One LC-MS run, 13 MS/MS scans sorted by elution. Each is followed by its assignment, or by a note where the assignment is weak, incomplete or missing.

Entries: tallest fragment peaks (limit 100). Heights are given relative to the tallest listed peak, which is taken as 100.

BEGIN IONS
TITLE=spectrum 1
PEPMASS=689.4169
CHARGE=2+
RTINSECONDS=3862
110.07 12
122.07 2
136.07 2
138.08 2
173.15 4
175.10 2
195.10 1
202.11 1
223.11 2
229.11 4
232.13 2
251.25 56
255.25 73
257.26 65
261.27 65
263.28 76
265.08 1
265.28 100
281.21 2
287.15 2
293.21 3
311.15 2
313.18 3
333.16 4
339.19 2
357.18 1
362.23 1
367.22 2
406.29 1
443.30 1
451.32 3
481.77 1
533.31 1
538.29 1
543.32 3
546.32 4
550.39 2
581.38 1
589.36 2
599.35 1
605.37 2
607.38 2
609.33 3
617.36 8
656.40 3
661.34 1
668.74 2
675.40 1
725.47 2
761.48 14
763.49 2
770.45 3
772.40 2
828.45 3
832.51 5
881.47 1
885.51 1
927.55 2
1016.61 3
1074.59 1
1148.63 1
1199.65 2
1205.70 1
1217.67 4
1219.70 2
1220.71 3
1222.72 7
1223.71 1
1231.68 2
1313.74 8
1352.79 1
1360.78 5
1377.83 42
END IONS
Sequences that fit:
1. [+304.2071]-GPSAPNVK[+304.2071] | strong
Backbone bonds with an ion: 5 of 7
Neutral mass: 1376.819 Da
Fragment ions: 451.32 is y1 | 550.39 is y2 | 761.48 is y4 | 832.51 is y5 | 1016.61 is y7 | 362.23 is b1 | 546.32 is b3 | 617.36 is b4 | 828.45 is b6 | 599.35 is b4-H2O | 1377.83 is p

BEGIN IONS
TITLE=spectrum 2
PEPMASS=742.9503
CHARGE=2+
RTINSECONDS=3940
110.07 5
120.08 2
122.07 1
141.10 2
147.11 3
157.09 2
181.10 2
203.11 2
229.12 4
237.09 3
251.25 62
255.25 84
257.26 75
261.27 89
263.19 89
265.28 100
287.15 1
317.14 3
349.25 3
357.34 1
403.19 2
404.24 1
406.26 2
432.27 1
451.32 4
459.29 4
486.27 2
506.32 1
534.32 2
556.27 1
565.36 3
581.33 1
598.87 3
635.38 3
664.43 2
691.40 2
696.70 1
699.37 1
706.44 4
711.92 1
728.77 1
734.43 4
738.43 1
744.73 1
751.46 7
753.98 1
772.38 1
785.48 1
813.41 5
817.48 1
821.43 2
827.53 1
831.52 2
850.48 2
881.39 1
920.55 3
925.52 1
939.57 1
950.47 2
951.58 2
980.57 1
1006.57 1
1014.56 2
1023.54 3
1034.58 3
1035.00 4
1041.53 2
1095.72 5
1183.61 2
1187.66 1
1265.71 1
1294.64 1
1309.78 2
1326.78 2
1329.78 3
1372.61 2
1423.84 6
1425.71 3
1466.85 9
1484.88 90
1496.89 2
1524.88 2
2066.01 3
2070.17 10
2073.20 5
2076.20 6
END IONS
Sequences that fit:
1. [+304.2071]-TQTVSVNK[+304.2071] | strong
Backbone bonds with an ion: 6 of 7
Neutral mass: 1483.886 Da
Fragment ions: 451.32 is y1 | 565.36 is y2 | 664.43 is y3 | 751.46 is y4 | 951.58 is y6 | 406.26 is b1 | 534.32 is b2 | 734.43 is b4 | 920.55 is b6 | 1034.58 is b7 | 506.32 is a2

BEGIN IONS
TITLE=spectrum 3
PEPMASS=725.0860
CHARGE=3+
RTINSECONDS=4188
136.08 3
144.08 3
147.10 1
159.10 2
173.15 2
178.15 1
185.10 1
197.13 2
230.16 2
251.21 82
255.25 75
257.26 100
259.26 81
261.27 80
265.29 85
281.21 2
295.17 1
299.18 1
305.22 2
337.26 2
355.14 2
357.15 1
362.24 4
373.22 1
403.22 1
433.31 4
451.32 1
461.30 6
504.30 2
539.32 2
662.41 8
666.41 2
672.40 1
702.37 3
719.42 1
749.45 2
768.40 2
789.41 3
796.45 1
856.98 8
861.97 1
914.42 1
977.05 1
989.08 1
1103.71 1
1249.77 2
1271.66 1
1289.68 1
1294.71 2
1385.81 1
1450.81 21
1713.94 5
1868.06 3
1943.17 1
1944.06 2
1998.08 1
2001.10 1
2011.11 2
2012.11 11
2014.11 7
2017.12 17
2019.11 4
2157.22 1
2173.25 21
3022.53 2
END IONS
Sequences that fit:
1. [+304.2071]-GVPVC[+57.0215]K[+304.2071]EENTK[+304.2071] | strong
Backbone bonds with an ion: 5 of 10
Neutral mass: 2172.236 Da
Fragment ions: 451.32 is y1 | 666.41 is y3 | 856.98 is y9(2+) | 362.24 is b1 | 461.30 is b2 | 1249.77 is b6 | 861.97 is b10(2+) | 433.31 is a2 | 719.42 is p-NH3(3+) | 2173.25 is p | 305.22 is whole tag

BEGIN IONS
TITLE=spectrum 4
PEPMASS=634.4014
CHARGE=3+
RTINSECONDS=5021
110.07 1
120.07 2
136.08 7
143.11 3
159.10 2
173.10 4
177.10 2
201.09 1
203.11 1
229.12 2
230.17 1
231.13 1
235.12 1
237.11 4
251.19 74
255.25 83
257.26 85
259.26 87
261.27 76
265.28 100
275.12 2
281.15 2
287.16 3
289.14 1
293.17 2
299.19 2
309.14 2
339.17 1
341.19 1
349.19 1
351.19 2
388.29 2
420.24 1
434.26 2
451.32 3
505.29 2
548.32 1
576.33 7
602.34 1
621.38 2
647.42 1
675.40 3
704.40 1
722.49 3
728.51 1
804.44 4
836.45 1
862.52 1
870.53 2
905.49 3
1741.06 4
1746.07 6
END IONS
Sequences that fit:
1. [+304.2071]-EAAVETLK[+304.2071]K[+304.2071] | strong
Backbone bonds with an ion: 7 of 8
Neutral mass: 1900.182 Da
Fragment ions: 451.32 is y1 | 434.26 is b1 | 505.29 is b2 | 576.33 is b3 | 675.40 is b4 | 804.44 is b5 | 905.49 is b6

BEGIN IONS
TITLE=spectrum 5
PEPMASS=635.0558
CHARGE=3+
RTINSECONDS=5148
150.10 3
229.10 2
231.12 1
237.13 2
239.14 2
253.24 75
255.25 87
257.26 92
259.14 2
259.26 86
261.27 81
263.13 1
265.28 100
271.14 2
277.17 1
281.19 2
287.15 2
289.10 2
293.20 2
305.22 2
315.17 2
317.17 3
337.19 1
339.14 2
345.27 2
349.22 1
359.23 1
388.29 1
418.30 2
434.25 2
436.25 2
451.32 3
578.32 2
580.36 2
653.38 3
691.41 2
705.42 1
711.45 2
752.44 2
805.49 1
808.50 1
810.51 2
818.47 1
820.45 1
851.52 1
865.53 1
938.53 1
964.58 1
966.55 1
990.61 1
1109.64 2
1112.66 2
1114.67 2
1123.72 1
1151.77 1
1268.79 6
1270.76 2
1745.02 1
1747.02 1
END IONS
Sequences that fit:
1. [+304.2071]-EK[+304.2071]VWVSDK[+304.2071] | strong
Backbone bonds with an ion: 5 of 7
Neutral mass: 1902.146 Da
Fragment ions: 451.32 is y1 | 653.38 is y3 | 752.44 is y4 | 938.53 is y5 | 434.25 is b1

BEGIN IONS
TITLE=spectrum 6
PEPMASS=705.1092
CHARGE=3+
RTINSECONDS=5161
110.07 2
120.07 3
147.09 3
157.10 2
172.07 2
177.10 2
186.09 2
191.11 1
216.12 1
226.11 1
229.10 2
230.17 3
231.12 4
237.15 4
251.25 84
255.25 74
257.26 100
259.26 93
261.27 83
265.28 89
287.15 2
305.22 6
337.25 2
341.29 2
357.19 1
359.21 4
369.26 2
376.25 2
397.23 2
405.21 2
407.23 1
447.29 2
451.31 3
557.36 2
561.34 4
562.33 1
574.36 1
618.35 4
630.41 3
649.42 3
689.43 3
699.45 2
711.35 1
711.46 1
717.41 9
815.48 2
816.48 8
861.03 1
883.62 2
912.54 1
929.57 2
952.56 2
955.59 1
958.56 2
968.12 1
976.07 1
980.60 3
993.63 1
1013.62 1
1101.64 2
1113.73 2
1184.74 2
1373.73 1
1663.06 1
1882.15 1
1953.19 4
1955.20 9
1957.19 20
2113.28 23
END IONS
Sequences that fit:
1. [+304.2071]-AANGVVLATEK[+304.2071]K[+304.2071] | strong
Backbone bonds with an ion: 10 of 11
Neutral mass: 2112.306 Da
Fragment ions: 451.31 is y1 | 883.62 is y2 | 557.36 is y4(2+) | 1184.74 is y5 | 649.42 is y6(2+) | 376.25 is b1 | 447.29 is b2 | 618.35 is b4 | 717.41 is b5 | 816.48 is b6 | 929.57 is b7 | 1101.64 is b9 | 861.03 is y11-NH3(2+) | 912.54 is b7-NH3 | 689.43 is a5

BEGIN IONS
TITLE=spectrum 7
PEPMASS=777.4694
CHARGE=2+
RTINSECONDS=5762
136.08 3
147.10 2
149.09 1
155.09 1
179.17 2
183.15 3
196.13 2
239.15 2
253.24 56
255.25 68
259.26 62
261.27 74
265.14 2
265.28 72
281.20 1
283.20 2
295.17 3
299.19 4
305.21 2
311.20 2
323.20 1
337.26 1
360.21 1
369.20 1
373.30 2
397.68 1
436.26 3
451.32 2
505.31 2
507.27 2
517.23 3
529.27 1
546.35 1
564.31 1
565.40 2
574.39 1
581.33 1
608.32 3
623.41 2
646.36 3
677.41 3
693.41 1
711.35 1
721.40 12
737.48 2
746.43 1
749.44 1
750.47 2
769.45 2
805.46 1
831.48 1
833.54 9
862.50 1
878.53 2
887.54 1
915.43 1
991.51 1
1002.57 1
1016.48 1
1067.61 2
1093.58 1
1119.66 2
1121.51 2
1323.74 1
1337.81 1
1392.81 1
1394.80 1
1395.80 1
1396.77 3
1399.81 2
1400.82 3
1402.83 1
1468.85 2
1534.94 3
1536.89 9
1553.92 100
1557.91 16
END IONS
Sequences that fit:
1. [+304.2071]-SDTLPLATK[+304.2071] | strong
Backbone bonds with an ion: 6 of 8
Neutral mass: 1552.924 Da
Fragment ions: 451.32 is y1 | 623.41 is y3 | 833.54 is y5 | 507.27 is b2 | 608.32 is b3 | 721.40 is b4 | 1002.57 is b7 | 693.41 is a4

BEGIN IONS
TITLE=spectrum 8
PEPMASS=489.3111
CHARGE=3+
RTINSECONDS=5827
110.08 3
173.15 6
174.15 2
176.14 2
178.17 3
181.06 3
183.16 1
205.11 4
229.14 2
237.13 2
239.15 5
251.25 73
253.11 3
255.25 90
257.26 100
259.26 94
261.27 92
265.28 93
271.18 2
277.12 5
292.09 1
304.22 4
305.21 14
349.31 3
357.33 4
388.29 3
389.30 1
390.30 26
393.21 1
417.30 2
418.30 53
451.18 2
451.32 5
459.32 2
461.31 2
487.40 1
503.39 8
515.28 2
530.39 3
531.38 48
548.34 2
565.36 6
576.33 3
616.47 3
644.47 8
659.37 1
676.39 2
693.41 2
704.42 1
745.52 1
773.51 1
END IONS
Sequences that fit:
1. [+304.2071]-LLIEQNK[+304.2071] | very strong
Backbone bonds with an ion: 6 of 6
Neutral mass: 1464.911 Da
Fragment ions: 451.32 is y1 | 565.36 is y2 | 693.41 is y3 | 418.30 is b1 | 531.38 is b2 | 644.47 is b3 | 773.51 is b4 | 548.34 is y2-NH3 | 676.39 is y3-NH3 | 390.30 is a1 | 503.39 is a2 | 616.47 is a3 | 305.21 is whole tag

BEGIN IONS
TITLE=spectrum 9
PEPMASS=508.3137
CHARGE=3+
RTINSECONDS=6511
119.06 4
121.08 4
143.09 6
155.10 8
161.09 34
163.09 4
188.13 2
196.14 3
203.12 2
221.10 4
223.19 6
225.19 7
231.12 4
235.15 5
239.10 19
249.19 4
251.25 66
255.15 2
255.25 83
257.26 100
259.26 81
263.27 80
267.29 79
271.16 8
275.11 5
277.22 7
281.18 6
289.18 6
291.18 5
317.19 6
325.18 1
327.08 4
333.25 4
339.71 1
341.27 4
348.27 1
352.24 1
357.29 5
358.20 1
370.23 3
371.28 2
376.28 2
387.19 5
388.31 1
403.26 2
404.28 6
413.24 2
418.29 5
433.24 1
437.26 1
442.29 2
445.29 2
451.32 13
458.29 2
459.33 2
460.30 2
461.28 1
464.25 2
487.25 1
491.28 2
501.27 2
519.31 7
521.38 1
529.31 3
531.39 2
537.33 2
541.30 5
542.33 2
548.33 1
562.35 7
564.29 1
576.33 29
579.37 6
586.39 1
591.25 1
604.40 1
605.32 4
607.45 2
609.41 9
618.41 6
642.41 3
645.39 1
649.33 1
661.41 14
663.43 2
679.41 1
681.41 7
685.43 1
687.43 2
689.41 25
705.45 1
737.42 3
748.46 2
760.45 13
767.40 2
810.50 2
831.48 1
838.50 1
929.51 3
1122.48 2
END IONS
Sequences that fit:
1. [+304.2071]-VDGLAALQK[+304.2071] | strong
Backbone bonds with an ion: 8 of 8
Neutral mass: 1521.919 Da
Fragment ions: 451.32 is y1 | 579.37 is y2 | 404.28 is b1 | 519.31 is b2 | 576.33 is b3 | 689.41 is b4 | 760.45 is b5 | 831.48 is b6 | 562.35 is y2-NH3 | 376.28 is a1 | 548.33 is a3 | 661.41 is a4

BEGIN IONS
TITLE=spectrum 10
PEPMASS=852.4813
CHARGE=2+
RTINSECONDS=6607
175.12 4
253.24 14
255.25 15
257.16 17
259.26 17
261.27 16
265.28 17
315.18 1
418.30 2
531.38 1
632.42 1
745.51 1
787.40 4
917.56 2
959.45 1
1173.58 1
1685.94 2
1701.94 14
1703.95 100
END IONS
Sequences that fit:
1. [+304.2071]-LLTIGDANGEIQR | strong
Backbone bonds with an ion: 6 of 12
Neutral mass: 1702.948 Da
Fragment ions: 175.12 is y1 | 787.40 is y7 | 959.45 is y9 | 1173.58 is y11 | 418.30 is b1 | 531.38 is b2 | 632.42 is b3 | 745.51 is b4 | 917.56 is b6 | 1703.95 is p

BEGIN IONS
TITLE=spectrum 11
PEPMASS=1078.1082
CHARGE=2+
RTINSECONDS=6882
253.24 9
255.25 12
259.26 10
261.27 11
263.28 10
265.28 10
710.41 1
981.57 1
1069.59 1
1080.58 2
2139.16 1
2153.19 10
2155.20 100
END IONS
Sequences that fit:
1. [+304.2071]-DSAIQQQVASLQMK[+304.2071] | weak
Neutral mass: 2154.202 Da
Fragment ions: 710.41 is y3 | 981.57 is y6 | 1069.59 is p-NH3(2+) | 2155.20 is p

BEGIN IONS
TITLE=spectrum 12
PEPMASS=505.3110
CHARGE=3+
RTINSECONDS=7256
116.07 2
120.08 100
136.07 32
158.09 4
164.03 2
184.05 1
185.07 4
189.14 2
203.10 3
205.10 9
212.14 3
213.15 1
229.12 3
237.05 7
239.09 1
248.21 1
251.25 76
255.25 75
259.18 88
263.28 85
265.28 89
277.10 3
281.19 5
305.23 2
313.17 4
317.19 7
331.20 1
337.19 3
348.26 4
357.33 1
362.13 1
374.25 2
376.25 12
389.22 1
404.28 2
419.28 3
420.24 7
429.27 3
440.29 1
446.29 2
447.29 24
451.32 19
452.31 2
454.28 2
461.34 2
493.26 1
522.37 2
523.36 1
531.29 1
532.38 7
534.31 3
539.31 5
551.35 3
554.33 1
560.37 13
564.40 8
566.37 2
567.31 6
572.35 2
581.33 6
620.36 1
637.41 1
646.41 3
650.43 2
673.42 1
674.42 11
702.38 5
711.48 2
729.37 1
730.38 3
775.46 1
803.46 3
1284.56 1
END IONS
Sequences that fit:
1. [+304.2071]-AALNEFLK[+304.2071] | very strong
Backbone bonds with an ion: 7 of 7
Neutral mass: 1512.911 Da
Fragment ions: 451.32 is y1 | 564.40 is y2 | 711.48 is y3 | 376.25 is b1 | 447.29 is b2 | 560.37 is b3 | 674.42 is b4 | 803.46 is b5 | 348.26 is a1 | 532.38 is a3 | 120.08 is immonium F

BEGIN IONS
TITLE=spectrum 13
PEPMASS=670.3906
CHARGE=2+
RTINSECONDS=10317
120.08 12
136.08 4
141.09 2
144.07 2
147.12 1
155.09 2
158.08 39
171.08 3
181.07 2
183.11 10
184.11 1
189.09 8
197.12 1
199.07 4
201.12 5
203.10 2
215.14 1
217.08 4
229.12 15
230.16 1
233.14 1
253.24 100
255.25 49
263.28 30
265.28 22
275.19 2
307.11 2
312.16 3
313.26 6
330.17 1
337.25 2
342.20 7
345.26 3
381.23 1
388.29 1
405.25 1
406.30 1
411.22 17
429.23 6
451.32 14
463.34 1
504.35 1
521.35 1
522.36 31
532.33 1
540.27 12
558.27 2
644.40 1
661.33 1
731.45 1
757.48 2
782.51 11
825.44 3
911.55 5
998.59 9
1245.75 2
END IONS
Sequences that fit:
1. [+42.0106]-SVITDAFLK[+304.2071] | very strong
Backbone bonds with an ion: 4 of 8
Neutral mass: 1338.767 Da
Fragment ions: 451.32 is y1 | 782.51 is y4 | 998.59 is y6 | 229.12 is b2 | 342.20 is b3 | 540.27 is b5-H2O | 201.12 is a2 | 120.08 is immonium F

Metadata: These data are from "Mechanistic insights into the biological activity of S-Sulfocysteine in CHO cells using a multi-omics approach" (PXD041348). The sample was prepared from Cricetulus griseus. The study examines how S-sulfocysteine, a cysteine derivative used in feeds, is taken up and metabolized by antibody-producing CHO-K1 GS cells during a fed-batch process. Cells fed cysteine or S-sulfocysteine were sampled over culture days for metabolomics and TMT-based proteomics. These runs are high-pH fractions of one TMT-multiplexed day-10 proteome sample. Experimental condition: run type: fraction series; strain: CHO-K1 GS; material: cells; extract: tryptic peptides, high pH reversed-phase fraction; fraction: fraction 3. Proteolysis: trypsin. Acquired on timsTOF Pro.